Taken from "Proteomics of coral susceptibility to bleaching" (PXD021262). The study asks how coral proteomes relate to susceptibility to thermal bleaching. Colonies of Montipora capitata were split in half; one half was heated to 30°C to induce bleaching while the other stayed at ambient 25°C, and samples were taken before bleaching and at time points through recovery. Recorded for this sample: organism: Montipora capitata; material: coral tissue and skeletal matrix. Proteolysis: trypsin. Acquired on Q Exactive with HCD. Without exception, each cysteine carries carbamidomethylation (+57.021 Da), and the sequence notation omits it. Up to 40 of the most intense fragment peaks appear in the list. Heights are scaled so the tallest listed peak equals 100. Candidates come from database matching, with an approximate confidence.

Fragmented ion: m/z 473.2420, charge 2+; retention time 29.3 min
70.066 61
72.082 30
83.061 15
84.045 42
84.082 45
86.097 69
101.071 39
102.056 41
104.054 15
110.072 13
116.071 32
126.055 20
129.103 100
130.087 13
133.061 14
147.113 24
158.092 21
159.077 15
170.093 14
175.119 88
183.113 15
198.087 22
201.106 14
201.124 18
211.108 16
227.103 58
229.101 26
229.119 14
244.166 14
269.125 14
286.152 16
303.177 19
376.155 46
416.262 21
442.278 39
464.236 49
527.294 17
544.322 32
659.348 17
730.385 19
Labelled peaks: 175.119: y1, 303.177: y2, 416.262: y3, 544.322: y4, 659.348: y5, 730.385: y6, 158.092: y1-17, 286.152: y2-17, 527.294: y4-17, 198.087: b2-18, 269.125: b3-18, 101.071: a1, 464.236: prec-18^2, 84.045: Imm-Q-17, 86.097: Imm-L/I
Interpretation: QSADQLQR
ID confidence: 99%
Not ruled out: n/a
Formula: C37H64N14O15; Theoretical neutral mass: 944.4676 Da; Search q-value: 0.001